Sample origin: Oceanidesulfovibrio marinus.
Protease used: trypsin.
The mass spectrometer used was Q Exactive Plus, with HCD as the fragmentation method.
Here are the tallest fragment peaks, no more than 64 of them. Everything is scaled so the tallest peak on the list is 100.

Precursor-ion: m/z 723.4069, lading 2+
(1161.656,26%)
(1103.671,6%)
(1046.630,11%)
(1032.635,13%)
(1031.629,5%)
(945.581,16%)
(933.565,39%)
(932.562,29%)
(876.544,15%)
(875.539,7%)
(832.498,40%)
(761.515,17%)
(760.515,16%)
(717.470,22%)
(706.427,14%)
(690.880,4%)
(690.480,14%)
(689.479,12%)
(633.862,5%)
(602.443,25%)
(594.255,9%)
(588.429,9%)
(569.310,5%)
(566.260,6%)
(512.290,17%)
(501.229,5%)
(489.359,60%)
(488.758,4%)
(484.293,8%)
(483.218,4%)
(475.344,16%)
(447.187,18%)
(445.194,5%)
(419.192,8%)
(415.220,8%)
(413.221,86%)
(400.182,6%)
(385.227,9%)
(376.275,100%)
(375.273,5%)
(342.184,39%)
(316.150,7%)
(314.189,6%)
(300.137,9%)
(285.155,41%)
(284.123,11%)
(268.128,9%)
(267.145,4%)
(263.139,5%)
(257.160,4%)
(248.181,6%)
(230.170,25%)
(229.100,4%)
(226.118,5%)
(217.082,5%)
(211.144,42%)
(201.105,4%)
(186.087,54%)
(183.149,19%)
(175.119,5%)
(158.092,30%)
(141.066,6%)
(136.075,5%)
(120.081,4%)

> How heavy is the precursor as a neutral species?
(m/z − 1.00728) × 2 = 1444.799 Da.

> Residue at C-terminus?
Lysine, symbol K.

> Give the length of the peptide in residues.
It has 11 residues.

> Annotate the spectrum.
y1 376.275; y2 489.359; b2 186.087; b3 285.155; y5 832.498; a2 158.092; y8 1161.656; whole tag 230.170; y3 602.443; y4 717.470; y6 945.581; y7 1046.630; b3-NH3 268.128; internal-VDT 316.150; b4 400.182; internal-DT 217.082; b5 501.229; internal-DTLD 445.194; a3 257.160; b3-H2O 267.145; b5-H2O 483.218

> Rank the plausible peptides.
1. NAVDTLDDILK[TMT6plex] [99%]

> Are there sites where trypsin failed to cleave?
Missed cleavages: none.

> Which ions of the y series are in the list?
y1, y2, y3, y4, y5, y6, y7 and y8.

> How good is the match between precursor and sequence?
Calc. m/z 723.4061, error +1.1 ppm.

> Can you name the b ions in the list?
b2, b3, b4 and b5.